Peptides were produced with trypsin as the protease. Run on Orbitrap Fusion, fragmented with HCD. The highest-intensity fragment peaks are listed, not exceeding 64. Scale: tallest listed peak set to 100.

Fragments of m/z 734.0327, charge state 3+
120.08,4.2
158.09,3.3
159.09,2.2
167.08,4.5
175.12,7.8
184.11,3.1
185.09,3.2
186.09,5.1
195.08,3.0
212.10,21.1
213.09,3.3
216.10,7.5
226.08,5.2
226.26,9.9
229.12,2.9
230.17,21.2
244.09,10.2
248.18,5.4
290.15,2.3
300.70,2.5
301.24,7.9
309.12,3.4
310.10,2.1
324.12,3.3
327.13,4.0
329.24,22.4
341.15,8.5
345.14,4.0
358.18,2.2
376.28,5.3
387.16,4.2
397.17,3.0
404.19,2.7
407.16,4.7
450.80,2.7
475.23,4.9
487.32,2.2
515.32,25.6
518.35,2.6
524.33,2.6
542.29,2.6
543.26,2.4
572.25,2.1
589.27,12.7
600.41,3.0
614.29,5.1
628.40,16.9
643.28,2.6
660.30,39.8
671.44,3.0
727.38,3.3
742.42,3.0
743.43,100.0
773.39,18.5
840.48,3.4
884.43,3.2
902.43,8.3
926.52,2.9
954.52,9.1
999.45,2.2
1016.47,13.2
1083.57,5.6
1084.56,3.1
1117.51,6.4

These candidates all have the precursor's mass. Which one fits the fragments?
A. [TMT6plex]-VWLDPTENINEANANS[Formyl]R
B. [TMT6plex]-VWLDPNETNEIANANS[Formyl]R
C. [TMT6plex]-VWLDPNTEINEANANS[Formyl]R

B: [TMT6plex]-VWLDPNETNEIANANS[Formyl]R. How many b and y ions match? 12 for A, 17 for B and 13 for C.

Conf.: 0.90
Assigned peaks:
158.09: y1-NH3
159.09: W immonium
175.12: y1
184.11: internal-PN-CO
185.09: internal-DP-CO
186.09: internal-AN
212.10: internal-PN
213.09: internal-DP
216.10: internal-TN
226.08: internal-NE-H2O
229.12: internal-LD
230.17: cleaved tag
244.09: internal-NE
290.15: y2
301.24: a1
327.13: internal-DPN
329.24: b1
341.15: internal-PNE
345.14: internal-NET
387.16: y3-NH3
404.19: y3
475.23: y4
487.32: a2
515.32: b2
572.25: y5-NH3
589.27: y5
600.41: a3
628.40: b3
643.28: y6-NH3
660.30: y6
743.43: b4
773.39: y7
840.48: b5
884.43: y8-H2O
902.43: y8
926.52: a6
954.52: b6
999.45: y9-NH3
1016.47: y9
1083.57: b7
1117.51: y10